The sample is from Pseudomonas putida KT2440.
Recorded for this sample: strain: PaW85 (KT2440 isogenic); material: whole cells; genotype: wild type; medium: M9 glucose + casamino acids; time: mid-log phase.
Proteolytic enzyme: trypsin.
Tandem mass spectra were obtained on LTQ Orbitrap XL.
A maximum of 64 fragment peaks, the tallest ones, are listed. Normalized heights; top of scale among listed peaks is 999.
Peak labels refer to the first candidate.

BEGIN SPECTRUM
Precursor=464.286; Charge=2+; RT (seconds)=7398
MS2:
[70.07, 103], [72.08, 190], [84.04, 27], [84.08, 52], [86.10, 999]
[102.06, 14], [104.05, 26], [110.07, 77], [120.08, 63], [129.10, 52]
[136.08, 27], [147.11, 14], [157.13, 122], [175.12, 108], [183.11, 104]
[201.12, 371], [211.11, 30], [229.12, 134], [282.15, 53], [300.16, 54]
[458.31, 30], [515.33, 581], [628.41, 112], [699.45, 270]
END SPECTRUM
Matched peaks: 175.12 -> y1+ +R | 458.31 -> y4+ +ALV | 515.33 -> y5+ +G | 628.41 -> y6+ +I | 699.45 -> y7+ +A | 229.12 -> b2+ +EV | 300.16 -> b3+ +A | 211.11 -> b2-H2O+ | 282.15 -> b3-H2O+ | 102.06 -> a1+ | 201.12 -> a2+ | 72.08 -> immonium V | 84.04 -> immonium E-H2O | 86.10 -> immonium L/I
Best candidate: EVAIGALVR
Match probability: 0.85
Other candidates: EVALGALVR (prob. 0.10)
Intensity explained: 82%; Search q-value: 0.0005; Taxon: Pseudomonas putida